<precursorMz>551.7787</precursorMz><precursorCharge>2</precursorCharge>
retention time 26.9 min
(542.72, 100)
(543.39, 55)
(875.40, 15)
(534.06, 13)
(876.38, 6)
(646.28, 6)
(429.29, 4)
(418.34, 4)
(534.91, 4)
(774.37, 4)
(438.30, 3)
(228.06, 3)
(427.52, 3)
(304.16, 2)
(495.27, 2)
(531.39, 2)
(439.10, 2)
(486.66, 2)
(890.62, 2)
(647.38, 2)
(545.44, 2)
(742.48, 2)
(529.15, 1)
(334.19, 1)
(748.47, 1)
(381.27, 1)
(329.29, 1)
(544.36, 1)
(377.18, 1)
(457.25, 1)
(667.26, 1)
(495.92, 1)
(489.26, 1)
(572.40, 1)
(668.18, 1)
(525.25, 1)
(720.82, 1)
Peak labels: [(228.06, "b2"), (304.16, "y2"), (418.34, "y3"), (438.30, "y7++"), (457.25, "b4"), (495.27, "y8++"), (531.39, "y4"), (542.72, "prec-H2O++"), (646.28, "y5"), (647.38, "y5 M+1"), (774.37, "y6"), (875.40, "y7"), (876.38, "y7 M+1")]
Candidates:
1. LNTQDLNER, 99%
Formula: C44H75N15O18 | Calculated monoisotopic mass: 1101.5415 Da | Precursor mass error: +1.3 ppm | Explained intensity: 59% | Backbone bonds with an ion: 7 of 8 | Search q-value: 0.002 | Organism: Butyrivibrio fibrisolvens | Observed mass: 1101.543 Da | Cleavage: one end was not made by the enzyme | Residues whose order the peaks leave open: E8-R9

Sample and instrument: Recorded for this sample: medium: YCFA medium. Enzyme used for proteolysis: trypsin. The fragments were produced by CID. Fragments were measured at unit resolution, so match them within 0.5 m/z.